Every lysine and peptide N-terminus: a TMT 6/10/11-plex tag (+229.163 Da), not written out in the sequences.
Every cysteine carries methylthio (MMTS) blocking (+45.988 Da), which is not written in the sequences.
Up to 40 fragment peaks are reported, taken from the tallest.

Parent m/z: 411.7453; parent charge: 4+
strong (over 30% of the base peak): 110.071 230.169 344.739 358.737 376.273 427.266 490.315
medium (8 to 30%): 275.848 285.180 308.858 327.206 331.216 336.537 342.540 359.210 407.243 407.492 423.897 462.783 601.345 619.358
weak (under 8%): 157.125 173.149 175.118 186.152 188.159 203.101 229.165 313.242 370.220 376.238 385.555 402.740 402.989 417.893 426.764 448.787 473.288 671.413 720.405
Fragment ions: 110.071 is imm(H), 230.169 is intact tag, 285.180 is b3(3+), 308.858 is b4(3+), 331.216 is a1, 342.540 is b5(3+), 358.737 is b2(2+), 359.210 is b1, 376.273 is y1, 385.555 is b6(3+), 407.243 is precursor-H2O(4+), 407.492 is precursor-NH3(4+), 427.266 is b3(2+), 462.783 is b4(2+), 473.288 is y2-NH3, 490.315 is y2, 601.345 is y3-H2O, 619.358 is y3, 720.405 is y4
Sequences that fit:
1. EKHATENK, 99%
Modifications: only the fixed ones
Precursor mass error: -5.5 ppm
Cleavages seen: 7 of 7
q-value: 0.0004
Neutral mass: 1642.952 Da
Residues the ladder does not order: none

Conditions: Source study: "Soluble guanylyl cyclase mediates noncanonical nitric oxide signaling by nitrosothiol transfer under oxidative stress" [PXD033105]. Species in the dataset: Mus musculus and Rattus norvegicus. Protein cleavage by trypsin. The data come from Q Exactive HF.